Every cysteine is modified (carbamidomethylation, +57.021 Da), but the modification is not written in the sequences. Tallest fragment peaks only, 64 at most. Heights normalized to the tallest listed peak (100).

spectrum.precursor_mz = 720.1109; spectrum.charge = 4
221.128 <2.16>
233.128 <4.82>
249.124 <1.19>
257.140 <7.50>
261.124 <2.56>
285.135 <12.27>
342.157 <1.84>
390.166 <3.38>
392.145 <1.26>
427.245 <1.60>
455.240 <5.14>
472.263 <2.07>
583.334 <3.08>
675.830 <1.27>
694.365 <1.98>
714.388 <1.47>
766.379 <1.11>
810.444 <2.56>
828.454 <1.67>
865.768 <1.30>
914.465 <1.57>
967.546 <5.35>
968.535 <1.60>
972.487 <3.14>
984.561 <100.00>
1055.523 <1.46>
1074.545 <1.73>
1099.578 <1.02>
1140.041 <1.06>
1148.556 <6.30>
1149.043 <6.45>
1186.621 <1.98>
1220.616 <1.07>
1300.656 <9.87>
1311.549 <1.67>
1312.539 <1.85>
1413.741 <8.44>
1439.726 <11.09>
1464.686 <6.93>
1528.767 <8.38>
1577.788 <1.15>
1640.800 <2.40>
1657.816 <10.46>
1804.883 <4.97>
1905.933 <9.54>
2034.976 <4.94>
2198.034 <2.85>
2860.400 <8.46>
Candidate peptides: {"HFGLKPYETFEDINSDPGVSEALRR": "99%"}
Modified residues: none | Calculated monoisotopic mass: 2876.4093 Da | Precursor error: +1.8 ppm | Bonds covered: 15 of 24 | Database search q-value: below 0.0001 | Neutral mass: 2876.414 Da | Residues whose order the peaks leave open: H1-F2, P17-R25
Ion assignments:
984.561: y9
1099.578: y10 +D
1186.621: y11 +S
1300.656: y12 +N
1413.741: y13 +I
1528.767: y14 +D
1657.816: y15 +E
1804.883: y16 +F
1905.933: y17 +T
2034.976: y18 +E
2198.034: y19 +Y
285.135: b2 +HF
342.157: b3 +G
455.240: b4 +L
583.334: b5 +K
972.487: b8 +PYE
1220.616: b10 +TF
1464.686: b12 +ED
1577.788: b13 +I
714.388: y6-NH3
967.546: y9-NH3
1640.800: y15-NH3
1055.523: b9-H2O
257.140: a2
427.245: a4
221.128: int. TF-CO
233.128: int. PY-CO
249.124: int. TF
261.124: int. PY
390.166: int. PYE
392.145: int. FED

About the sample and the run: The origin of the sample is Sordaria macrospora. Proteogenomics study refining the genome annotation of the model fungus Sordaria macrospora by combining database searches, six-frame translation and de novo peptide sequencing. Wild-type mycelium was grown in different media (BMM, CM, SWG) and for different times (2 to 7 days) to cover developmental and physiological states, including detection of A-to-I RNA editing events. Digestion: trypsin.